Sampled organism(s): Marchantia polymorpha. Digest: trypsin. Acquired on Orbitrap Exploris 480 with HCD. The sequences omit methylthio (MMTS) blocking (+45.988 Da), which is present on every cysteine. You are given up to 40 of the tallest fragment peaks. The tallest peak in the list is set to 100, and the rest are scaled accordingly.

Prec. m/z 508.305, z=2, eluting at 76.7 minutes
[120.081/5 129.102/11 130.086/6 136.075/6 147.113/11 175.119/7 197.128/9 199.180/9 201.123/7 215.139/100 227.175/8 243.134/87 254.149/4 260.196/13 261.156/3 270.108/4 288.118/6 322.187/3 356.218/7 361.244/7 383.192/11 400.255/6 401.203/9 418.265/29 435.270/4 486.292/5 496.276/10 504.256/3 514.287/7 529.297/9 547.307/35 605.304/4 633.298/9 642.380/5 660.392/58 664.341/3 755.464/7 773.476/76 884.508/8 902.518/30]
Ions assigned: 147.113 is y1, 260.196 is y2, 361.244 is y3, 418.265 is y4, 547.307 is y5, 660.392 is y6, 773.476 is y7, 902.518 is y8, 243.134 is b2, 356.218 is b3, 129.102 is y1-H2O, 130.086 is y1-NH3, 400.255 is y4-H2O, 201.123 is y4-NH3²⁺, 529.297 is y5-H2O, 642.380 is y6-H2O, 322.187 is y6-NH3²⁺, 755.464 is y7-H2O, 884.508 is y8-H2O, 215.139 is a2, 199.180 is internal IL-CO, 227.175 is internal IL, 270.108 is internal EGT-H2O, 288.118 is internal EGT, 401.203 is internal LEGT
Proposed peptides: {"LEILEGTLK": "very high"}
Modified residues: none
Molecular formula: C46H82N10O15
Observed mass: 1014.595 Da